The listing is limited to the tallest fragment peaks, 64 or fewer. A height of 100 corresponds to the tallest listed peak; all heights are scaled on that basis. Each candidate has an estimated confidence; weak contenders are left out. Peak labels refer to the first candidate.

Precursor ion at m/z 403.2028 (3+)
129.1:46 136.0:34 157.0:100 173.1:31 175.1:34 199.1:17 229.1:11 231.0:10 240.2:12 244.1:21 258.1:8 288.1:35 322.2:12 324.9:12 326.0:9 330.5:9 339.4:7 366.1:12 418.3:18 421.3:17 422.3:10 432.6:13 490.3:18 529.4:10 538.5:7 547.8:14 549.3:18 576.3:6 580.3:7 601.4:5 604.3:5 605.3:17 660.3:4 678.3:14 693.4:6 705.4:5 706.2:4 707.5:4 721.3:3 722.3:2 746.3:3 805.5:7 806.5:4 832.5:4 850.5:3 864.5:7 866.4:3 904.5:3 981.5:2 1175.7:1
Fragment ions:
| m/z | ion |
|---|---|
| 175.1 | y1 |
| 322.2 | y2 |
| 421.3 | y3 |
| 549.3 | y4 |
| 678.3 | y5 |
| 864.5 | y7 |
| 432.6 | y7^2 |
| 490.3 | y8^2 |
| 547.8 | y9^2 |
| 229.1 | b2 |
| 173.1 | b3^2 |
| 157.0 | y1-18 |
| 660.3 | y5-18 |
| 330.5 | b6^2 or y5-18^2 |
Interpretation: LDDGEEKVFR 99%
Chemical formula: C52H82N14O19
Calculated mass: 1206.5881 Da
Intensity explained: 46%
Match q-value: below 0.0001
From protein: Liprin-alpha 4 (Ppfia4, B8QI36)
Residues: 1107-1116

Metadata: The sample was obtained from Mus musculus. Conditions of this sample: strain: Swiss; material: brain synaptic membrane fraction; time: postnatal day 15. The enzyme used for digestion was trypsin. Fragmentation by HCD; spectra measured on Orbitrap Fusion. Fragment tolerance: 0.5 m/z.